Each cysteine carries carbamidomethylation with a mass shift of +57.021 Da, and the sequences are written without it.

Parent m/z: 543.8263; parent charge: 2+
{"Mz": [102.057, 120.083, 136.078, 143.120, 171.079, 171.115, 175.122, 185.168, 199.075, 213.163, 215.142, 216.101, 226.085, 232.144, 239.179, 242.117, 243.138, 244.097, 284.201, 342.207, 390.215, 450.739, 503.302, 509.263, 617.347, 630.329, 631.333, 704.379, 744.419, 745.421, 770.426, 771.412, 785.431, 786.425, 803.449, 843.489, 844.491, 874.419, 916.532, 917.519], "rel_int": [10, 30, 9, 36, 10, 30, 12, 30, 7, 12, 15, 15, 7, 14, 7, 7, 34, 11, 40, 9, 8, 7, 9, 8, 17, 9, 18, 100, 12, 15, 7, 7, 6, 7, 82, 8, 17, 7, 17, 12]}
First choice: GLIVSNLNTR
Estimated confidence: 99%
Mods: none
Intensity explained: 59%
Backbone bonds with an ion: 7 of 9
Protein: Putative lipoprotein (yerH, A0A1D2KNC1)
Location: 65-74
Order not fixed by the main ion series: G1-L2, N8-T9
Explained peaks: a2 = 143.120, b2 = 171.115, y1 = 175.122, internal IV-CO = 185.168, internal IV = 213.163, internal NT = 216.101, b3 = 284.201, y3 = 390.215, y4 = 503.302, y5 = 617.347, y6 = 704.379, y7-H2O = 785.431, y7-NH3 = 786.425, y7 = 803.449, y8 = 916.532

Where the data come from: Sample details: material: bacterial cells; medium: meat simulation medium; time: exponential growth phase. Cleaved with trypsin. Acquired on Q Exactive HF-X with HCD.